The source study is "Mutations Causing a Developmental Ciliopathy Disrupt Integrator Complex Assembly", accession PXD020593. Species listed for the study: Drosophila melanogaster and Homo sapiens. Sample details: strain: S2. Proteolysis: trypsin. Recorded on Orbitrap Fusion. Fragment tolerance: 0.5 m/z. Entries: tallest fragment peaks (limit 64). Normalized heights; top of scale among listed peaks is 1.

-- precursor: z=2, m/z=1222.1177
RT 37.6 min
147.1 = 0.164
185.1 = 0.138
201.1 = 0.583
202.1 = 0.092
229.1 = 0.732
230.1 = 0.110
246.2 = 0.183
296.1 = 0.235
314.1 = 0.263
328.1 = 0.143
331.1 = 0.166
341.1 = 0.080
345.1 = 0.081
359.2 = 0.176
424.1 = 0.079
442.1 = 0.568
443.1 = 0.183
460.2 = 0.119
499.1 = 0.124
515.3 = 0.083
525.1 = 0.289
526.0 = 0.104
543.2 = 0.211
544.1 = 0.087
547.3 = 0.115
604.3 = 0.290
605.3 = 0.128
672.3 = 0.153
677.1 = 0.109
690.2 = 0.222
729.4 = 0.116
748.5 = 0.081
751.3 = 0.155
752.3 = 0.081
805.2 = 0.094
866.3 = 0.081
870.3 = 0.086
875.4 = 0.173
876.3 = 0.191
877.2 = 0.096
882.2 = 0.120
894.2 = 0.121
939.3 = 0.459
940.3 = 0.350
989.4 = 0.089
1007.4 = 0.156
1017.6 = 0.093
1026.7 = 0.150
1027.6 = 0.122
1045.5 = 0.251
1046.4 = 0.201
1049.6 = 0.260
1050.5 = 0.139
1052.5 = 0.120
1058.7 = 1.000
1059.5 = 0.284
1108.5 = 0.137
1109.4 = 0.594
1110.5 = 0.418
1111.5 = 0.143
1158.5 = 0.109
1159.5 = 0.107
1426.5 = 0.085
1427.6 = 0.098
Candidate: DIVPSEQTFGFLGLGMM(+15.99)GSTIVK
Match confidence: 0.80
Also possible: DIVPSEQTFGFLGLGM(+15.99)MGSTIVK - 0.15
Measured neutral mass: 2442.221 Da
Marked peaks, taking the likeliest candidate: {"147.1": "y1", "201.1": "a2", "229.1": "b2", "246.2": "y2", "328.1": "b3", "341.1": "y3-H2O", "359.2": "y3", "460.2": "y4", "547.3": "y5", "604.3": "y6", "605.3": "y6 iso1", "751.3": "y7 or b7-H2O", "870.3": "b8", "882.2": "y8", "939.3": "y9", "940.3": "y9 iso1", "989.4": "a9", "1017.6": "b9", "1052.5": "y10", "1058.7": "y20(2+)", "1109.4": "y11", "1110.5": "y11 iso1", "1426.5": "y14"}